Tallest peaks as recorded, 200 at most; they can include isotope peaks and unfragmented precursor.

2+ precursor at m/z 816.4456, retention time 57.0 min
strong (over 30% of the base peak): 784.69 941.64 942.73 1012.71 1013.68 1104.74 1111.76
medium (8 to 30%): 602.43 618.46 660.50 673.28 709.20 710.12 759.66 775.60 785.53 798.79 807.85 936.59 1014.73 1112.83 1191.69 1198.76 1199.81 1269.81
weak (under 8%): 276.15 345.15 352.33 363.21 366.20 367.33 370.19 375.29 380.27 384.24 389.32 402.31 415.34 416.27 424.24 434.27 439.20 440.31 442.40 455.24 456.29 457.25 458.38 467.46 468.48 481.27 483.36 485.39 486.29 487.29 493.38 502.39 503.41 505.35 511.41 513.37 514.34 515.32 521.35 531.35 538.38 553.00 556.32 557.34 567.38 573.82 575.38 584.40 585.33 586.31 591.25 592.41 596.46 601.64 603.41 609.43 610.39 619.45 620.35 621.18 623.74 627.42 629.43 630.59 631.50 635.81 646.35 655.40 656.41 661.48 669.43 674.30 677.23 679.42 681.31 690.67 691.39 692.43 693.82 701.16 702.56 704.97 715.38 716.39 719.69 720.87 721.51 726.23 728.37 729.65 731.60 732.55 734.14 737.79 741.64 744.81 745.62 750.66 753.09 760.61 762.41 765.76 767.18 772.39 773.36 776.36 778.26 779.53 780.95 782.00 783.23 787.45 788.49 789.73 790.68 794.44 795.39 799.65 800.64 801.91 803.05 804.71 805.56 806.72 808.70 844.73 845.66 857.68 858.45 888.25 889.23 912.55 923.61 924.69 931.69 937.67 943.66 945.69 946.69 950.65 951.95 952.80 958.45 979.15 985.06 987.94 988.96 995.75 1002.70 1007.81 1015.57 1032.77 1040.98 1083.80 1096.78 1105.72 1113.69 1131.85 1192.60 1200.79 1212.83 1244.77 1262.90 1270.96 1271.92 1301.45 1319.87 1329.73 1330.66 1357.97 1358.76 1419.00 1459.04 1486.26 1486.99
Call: SGAM[+15.9949]ASVAPIISEVKR
Reliability: confident
Could also be: -
Modifications: oxidation on M4
Backbone bonds with an ion: 10 of 15
Measured neutral mass: 1630.877 Da
Order taken from the database: S1-A3, P9-I10, V14-R16
Ion assignments:
363.21,b(4)
402.31,y(3)
416.27,b(5)-H2O
434.27,b(5)
514.34,y(4)-NH3
521.35,b(6)
531.35,y(4)
602.43,b(7)-H2O
603.41,b(7)-H2O 13C
618.46,y(5)
619.45,y(5) 13C
620.35,b(7)
621.18,b(7) 13C
673.28,b(8)-H2O
674.30,b(8)-H2O 13C
691.39,b(8)
692.43,b(8) 13C
709.20,y(13)++
731.60,y(6)
732.55,y(6) 13C
923.61,y(8)-H2O
941.64,y(8)
942.73,y(8) 13C
1012.71,y(9)
1013.68,y(9) 13C
1111.76,y(10)
1112.83,y(10) 13C
1198.76,y(11)
1199.81,y(11) 13C
1269.81,y(12)
1270.96,y(12) 13C

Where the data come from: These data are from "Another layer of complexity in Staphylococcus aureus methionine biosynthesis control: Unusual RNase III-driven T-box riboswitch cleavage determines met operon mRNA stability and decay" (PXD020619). Source organism: Staphylococcus aureus subsp. aureus str. Newman. Recorded for this sample: strain: Newman; material: cells; medium: chemically defined medium without methionine; treatment: methionine addition after methionine deprivation; dose: 10 mM methionine; time: 60 min after methionine addition; method: Orbitrap Elite, label-free. Digested with trypsin. Note that fragmentation was by CID. Fragment masses are of low resolution, good to about 0.5 m/z.